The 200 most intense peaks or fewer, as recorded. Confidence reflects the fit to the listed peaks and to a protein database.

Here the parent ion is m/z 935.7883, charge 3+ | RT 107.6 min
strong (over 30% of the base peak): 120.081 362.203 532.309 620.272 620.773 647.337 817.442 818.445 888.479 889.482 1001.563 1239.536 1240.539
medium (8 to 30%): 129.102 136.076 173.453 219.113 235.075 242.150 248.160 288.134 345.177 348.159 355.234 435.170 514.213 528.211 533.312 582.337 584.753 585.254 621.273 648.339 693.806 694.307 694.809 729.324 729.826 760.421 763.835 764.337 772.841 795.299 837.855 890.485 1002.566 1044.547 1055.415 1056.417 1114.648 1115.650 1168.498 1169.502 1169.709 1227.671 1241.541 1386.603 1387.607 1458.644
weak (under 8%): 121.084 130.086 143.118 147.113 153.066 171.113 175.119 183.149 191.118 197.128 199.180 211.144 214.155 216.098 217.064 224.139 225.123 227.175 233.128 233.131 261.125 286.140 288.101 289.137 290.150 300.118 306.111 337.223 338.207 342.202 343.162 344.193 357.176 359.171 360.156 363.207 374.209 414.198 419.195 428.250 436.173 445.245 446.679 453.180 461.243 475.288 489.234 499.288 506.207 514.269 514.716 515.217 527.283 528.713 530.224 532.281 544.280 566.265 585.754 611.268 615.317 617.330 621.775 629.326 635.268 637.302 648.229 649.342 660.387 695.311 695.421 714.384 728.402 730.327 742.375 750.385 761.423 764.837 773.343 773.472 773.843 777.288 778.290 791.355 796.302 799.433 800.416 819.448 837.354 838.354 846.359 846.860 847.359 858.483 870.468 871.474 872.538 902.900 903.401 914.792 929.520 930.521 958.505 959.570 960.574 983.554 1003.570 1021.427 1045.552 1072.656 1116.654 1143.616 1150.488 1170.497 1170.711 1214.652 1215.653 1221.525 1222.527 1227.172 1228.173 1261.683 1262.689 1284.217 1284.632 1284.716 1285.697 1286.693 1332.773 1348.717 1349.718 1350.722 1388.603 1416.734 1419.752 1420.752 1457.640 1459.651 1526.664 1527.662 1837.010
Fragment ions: {"120.081": "immonium F", "121.084": "immonium F iso1", "129.102": "y1-H2O", "130.086": "y1-NH3", "136.076": "immonium Y", "143.118": "internal-GI-CO", "147.113": "y1", "171.113": "internal-GI", "191.118": "internal-AF-CO", "199.180": "internal-LL-CO", "216.098": "internal-NT", "217.064": "internal-SM(ox)-H2O", "219.113": "internal-AF", "227.175": "internal-LL", "233.128": "internal-PY-CO", "235.075": "internal-SM(ox)", "242.150": "internal-LAG", "248.160": "y2", "261.125": "internal-PY", "286.140": "internal-GID", "288.101": "internal-ASM(ox)-H2O", "290.150": "internal-AFA", "300.118": "internal-PDS", "306.111": "internal-ASM(ox)", "343.162": "internal-GIDG", "344.193": "y3-H2O", "345.177": "y3-NH3", "348.159": "internal-SM(ox)L", "355.234": "internal-LLAG", "357.176": "internal-AGID", "360.156": "b3", "362.203": "y3", "363.207": "y3 iso1", "374.209": "internal-PYL", "419.195": "internal-ASM(ox)L", "445.245": "internal-PYLA", "453.180": "internal-FASM(ox)", "461.243": "internal-SM(ox)LL", "475.288": "y4", "530.224": "b5-H2O", "532.309": "y5", "533.312": "y5 iso1", "629.326": "y6-H2O", "635.268": "b6", "647.337": "y6", "648.229": "internal-PDSTSC(cam)", "648.339": "y6 iso1", "649.342": "y6 iso2", "760.421": "y7", "761.423": "y7 iso1", "777.288": "b7-H2O", "778.290": "b7-H2O iso1", "795.299": "b7", "796.302": "b7 iso1", "799.433": "y8-H2O", "800.416": "y8-NH3", "817.442": "y8", "818.445": "y8 iso1", "819.448": "y8 iso2", "870.468": "y9-H2O", "871.474": "y9-H2O iso1", "888.479": "y9", "889.482": "y9 iso1", "890.485": "y9 iso2", "983.554": "y10-H2O", "1001.563": "y10", "1002.566": "y10 iso1", "1003.570": "y10 iso2", "1055.415": "b9", "1056.417": "b9 iso1", "1114.648": "y11", "1115.650": "y11 iso1", "1116.654": "y11 iso2", "1150.488": "b10-H2O", "1168.498": "b10", "1169.502": "b10 iso1", "1170.497": "b10 iso2", "1221.525": "b11-H2O", "1222.527": "b11-H2O iso1", "1239.536": "b11", "1240.539": "b11 iso1", "1241.541": "b11 iso2", "1261.683": "y12", "1262.689": "y12 iso1", "1284.716": "y13-CH4SO", "1348.717": "y13", "1349.718": "y13 iso1", "1350.722": "y13 iso2", "1386.603": "b12", "1387.607": "b12 iso1", "1388.603": "b12 iso2", "1419.752": "y14", "1420.752": "y14 iso1", "1457.640": "b13", "1458.644": "b13 iso1", "1459.651": "b13 iso2", "1526.664": "b14-H2O", "1527.662": "b14-H2O iso1"}
Call: FPDSTSC(cam)PYLAFASM(ox)LLAGIDGINTK - highly likely, 95%
PTMs: carbamidomethylation on C7 and oxidation on M15
Elemental formula: C125H193N29O40S2
Error: +1.1 ppm
Backbone bonds with an ion: 20 of 25
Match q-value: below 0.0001
Protein: Glutamine synthetase (glnA, A0AA86E056)
Protein positions: 367-392
Organism: Sulfurospirillum multivorans

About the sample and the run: Species in the dataset: Sulfurospirillum multivorans and Sulfurospirillum cavolei NBRC 109482. The sample: material: cells; extract: crude extract, short SDS gel cleanup. Digestion protease: trypsin. MS2 spectra: HCD, acquired on Orbitrap Fusion.